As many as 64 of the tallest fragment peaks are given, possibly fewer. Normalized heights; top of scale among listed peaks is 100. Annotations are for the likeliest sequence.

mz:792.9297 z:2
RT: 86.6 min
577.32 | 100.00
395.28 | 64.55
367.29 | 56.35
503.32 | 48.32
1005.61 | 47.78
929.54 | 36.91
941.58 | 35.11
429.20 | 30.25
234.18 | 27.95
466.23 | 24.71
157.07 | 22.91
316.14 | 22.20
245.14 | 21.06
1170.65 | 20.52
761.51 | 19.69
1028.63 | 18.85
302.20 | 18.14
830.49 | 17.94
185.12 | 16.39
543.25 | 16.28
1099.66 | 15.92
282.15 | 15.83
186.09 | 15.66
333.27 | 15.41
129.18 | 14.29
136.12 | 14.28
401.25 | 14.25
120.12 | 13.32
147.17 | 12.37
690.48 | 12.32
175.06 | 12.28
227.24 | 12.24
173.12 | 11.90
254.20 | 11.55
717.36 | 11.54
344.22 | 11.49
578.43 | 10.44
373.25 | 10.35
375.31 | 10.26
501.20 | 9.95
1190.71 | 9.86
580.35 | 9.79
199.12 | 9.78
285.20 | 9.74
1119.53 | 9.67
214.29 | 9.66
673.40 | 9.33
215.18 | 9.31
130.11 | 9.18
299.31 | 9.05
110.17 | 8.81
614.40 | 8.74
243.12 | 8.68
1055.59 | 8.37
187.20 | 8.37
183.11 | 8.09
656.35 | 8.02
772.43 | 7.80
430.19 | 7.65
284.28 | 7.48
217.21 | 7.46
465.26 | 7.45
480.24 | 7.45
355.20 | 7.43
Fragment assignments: {"147.17": "y1", "234.18": "y2", "333.27": "y3", "480.24": "y4", "577.32": "y5", "690.48": "y6", "761.51": "y7", "1005.61": "y9", "503.32": "y9 2+", "1119.53": "y10", "1190.71": "y11", "282.15": "b3", "395.28": "b4", "466.23": "b5", "580.35": "b6", "129.18": "y1-H2O", "217.21": "y2-NH3", "673.40": "y6-NH3", "183.11": "a2", "254.20": "a3", "367.29": "a4", "120.12": "imm F", "578.43": "y5 iso1"}
Best hit: (pyro)-QVAIANPM(ox)ALPFVSK, very high
Modifications: cyclisation to pyroglutamate on the N-terminus and oxidation on M8 | Precursor error: +4.2 ppm | Share of listed intensity explained: 49% | Measured neutral mass: 1583.845 Da | Residues the ladder does not order: Q1-A3, P7-M8

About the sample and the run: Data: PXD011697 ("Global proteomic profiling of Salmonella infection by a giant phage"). The biological source of the sample is Salmonella phage SPN3US. Recorded for this sample: material: cells; medium: M9CA medium with glucose. The peptides come from proteins digested with trypsin. Tandem mass spectra were obtained on Orbitrap Fusion Lumos. MS2 resolution: low (0.5 m/z tolerance).